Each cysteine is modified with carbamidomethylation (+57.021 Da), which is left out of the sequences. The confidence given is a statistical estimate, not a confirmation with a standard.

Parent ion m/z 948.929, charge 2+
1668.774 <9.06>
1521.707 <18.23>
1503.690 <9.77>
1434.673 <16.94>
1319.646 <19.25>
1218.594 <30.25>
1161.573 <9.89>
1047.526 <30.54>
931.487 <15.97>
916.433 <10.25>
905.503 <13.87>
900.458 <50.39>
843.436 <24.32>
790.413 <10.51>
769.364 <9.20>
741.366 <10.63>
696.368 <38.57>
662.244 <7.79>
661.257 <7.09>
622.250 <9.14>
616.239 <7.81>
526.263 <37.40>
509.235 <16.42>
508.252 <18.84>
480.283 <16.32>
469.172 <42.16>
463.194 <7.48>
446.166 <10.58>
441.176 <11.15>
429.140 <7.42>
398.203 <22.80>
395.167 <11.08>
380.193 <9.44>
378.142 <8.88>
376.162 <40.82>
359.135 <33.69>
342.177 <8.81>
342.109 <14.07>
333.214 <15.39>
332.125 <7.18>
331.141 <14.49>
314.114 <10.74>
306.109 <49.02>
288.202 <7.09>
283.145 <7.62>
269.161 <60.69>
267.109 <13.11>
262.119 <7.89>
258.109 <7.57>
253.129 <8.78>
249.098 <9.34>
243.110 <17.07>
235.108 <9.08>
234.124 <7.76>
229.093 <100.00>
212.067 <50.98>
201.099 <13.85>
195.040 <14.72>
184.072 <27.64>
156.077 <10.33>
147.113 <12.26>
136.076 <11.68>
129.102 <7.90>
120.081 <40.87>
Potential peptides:
1. NNFSDTGNFGFGIQEHI: near certain
Monoisotopic mass: 1895.8438 Da
Cleavages seen: 13 of 16
Protein match: Large ribosomal subunit protein uL5 (RPL11, P62913)
Location: 97-113
Taxon: Homo sapiens
Precursor neutral mass: 1895.843 Da
Stretches of unproven order: G12-I13, H16-I17
Annotation: 120.08 -> imm F | 201.10 -> a2 | 212.07 -> b2-NH3 | 229.09 -> b2 | 234.12 -> NF-CO internal | 235.11 -> FS internal | 249.10 -> EH-H2O internal | 258.11 -> QE internal | 262.12 -> NF internal | 267.11 -> EH internal | 269.16 -> y2 | 359.14 -> b3-NH3 | 376.16 -> b3 | 380.19 -> y3-H2O | 395.17 -> QEH internal | 398.20 -> y3 | 446.17 -> b4-NH3 | 463.19 -> b4 | 508.25 -> y4-H2O | 509.24 -> y4-NH3 | 526.26 -> y4 | 661.26 -> b6-H2O | 662.24 -> b6-NH3 | 696.37 -> y6 | 843.44 -> y7 | 900.46 -> y8 | 1047.53 -> y9 | 1161.57 -> y10 | 1218.59 -> y11 | 1319.65 -> y12 | 1434.67 -> y13 | 1503.69 -> y14-H2O | 1521.71 -> y14 | 1668.77 -> y15

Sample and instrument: The sample was obtained from Homo sapiens. Sample conditions: clinical group: histologically normal; time: adult; material: CD4+ T cells; extract: basic reversed-phase peptide fractionation; method: basic reversed-phase fractionation, LTQ Orbitrap Elite; fraction: 10. Fragmentation mode: HCD.